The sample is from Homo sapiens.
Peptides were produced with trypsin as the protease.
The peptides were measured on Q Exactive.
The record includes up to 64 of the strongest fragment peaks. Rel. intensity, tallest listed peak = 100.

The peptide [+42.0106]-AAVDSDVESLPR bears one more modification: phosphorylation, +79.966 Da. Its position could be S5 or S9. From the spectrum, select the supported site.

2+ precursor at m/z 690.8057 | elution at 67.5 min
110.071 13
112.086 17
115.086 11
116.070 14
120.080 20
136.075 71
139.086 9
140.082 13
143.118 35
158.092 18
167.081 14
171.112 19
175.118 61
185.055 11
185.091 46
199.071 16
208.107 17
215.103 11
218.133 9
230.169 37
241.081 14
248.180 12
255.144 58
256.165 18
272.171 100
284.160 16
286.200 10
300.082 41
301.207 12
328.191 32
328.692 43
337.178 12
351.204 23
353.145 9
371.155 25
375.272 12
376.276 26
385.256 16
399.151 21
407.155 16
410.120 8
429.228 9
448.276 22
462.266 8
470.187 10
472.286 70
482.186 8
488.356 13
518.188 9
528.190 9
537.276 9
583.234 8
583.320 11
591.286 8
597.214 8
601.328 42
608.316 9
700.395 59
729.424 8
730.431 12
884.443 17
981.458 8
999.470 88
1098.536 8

The modification is placed on S5, which gives [+42.0106]-AAVDS[+79.9663]DVESLPR. The fragment evidence, y(4) at 472.286, y(5) at 601.328 and y(6) at 700.395, agrees with S5 but not with S9.

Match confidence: high
What each peak is: imm. R-NH3 = 112.086, AV-CO internal = 143.118, y(1)-NH3 = 158.092, b(2)-H2O = 167.081, AV internal = 171.112, y(1) = 175.118, b(2) = 185.091, VD internal = 215.103, y(2)-NH3 = 255.144, a(3) = 256.165, y(2) = 272.171, b(3) = 284.160, y(3) = 385.256, y(4) = 472.286, b(6)-H3PO4 = 583.234, y(5)-H2O = 583.320, y(5) = 601.328, y(6) = 700.395, y(8)-H3PO4 = 884.443, y(9)-H3PO4 = 999.470, y(10)-H3PO4 = 1098.536